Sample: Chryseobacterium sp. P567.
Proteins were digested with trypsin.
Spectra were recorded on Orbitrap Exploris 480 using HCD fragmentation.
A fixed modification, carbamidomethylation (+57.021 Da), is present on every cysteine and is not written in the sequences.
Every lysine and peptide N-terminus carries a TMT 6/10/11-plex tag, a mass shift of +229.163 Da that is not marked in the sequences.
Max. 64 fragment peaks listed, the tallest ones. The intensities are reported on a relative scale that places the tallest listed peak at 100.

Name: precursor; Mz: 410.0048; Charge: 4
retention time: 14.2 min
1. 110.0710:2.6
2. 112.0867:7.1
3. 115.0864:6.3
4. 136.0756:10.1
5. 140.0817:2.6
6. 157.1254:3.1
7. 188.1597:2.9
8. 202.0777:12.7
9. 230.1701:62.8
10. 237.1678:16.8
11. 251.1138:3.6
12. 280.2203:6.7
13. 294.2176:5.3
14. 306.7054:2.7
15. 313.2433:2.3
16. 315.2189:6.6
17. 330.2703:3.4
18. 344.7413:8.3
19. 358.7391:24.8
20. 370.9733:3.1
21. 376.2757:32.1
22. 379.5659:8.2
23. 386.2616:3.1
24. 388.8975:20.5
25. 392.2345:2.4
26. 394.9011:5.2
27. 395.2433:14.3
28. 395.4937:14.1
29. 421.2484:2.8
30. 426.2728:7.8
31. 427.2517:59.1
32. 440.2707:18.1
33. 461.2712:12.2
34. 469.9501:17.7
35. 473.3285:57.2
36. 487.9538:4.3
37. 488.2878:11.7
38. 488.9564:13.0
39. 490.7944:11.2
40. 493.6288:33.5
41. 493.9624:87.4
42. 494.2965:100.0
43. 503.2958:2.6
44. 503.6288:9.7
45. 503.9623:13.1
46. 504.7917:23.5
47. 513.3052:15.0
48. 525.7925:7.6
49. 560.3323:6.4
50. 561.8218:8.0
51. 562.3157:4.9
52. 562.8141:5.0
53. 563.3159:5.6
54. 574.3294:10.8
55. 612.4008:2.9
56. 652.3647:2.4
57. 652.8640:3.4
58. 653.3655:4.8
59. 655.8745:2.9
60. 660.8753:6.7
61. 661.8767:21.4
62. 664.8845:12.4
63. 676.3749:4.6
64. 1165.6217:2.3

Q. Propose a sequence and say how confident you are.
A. KEYERPK
P(correct): 99%

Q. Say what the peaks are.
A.
| m/z | ion |
|---|---|
| 112.0867 | R-NH3 immonium |
| 136.0756 | Y immonium |
| 230.1701 | cleaved tag |
| 237.1678 | y2++ |
| 294.2176 | b1++ |
| 306.7054 | y3-NH3++ |
| 315.2189 | y3++ |
| 358.7391 | b2++ |
| 376.2757 | y1+ |
| 388.8975 | b5+++ |
| 421.2484 | b6+++ |
| 440.2707 | b3++ |
| 461.2712 | y5++ |
| 473.3285 | y2+ |
| 504.7917 | b4++ |
| 525.7925 | y6++ |
| 574.3294 | b5-NH3++ |
| 612.4008 | y3-NH3+ |

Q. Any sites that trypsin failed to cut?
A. The sequence shows 1: after K1.

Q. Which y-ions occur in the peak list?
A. y1, y2, y3, y5 and y6.

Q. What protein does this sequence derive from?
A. Efflux transporter outer membrane subunit (AOB46_11235, A0A0N0IWC8, Chryseobacterium indologenes), residues 28 to 34; the same sequence is also encoded elsewhere (other genes: 2).

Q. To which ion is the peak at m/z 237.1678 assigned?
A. m/z 237.1678 is labelled y2++, which refers to the last 2 residues (PK), charge 2+.